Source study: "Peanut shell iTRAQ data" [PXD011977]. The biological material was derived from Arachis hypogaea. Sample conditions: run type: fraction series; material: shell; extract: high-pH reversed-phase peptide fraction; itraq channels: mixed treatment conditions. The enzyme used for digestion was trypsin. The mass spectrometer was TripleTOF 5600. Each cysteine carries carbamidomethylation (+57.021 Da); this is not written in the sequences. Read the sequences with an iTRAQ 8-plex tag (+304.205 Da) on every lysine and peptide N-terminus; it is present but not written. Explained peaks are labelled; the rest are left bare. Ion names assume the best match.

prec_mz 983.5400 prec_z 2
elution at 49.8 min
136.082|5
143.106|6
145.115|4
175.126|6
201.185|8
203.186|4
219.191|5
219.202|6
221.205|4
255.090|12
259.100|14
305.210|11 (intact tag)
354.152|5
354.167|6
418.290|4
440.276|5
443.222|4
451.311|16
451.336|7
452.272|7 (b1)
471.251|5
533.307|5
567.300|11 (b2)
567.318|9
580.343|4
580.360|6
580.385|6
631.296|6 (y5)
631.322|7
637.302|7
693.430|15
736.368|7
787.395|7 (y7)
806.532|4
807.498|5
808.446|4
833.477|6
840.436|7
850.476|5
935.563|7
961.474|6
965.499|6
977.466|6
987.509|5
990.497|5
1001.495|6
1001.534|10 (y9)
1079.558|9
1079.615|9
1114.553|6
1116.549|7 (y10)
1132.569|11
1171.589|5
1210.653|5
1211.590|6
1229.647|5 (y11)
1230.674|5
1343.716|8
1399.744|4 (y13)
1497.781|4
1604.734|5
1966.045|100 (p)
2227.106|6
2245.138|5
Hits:
* FDAVLDTIGVPETER [very likely]
PTMs: only the fixed ones; Chemical formula: C80[13C]7H140N21[15N]O29; Cleavages seen: 7 of 14; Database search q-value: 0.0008; Neutral mass: 1965.065 Da; Residues whose order the peaks leave open: A3-V4, T7-I8, G9-V10, P11-R15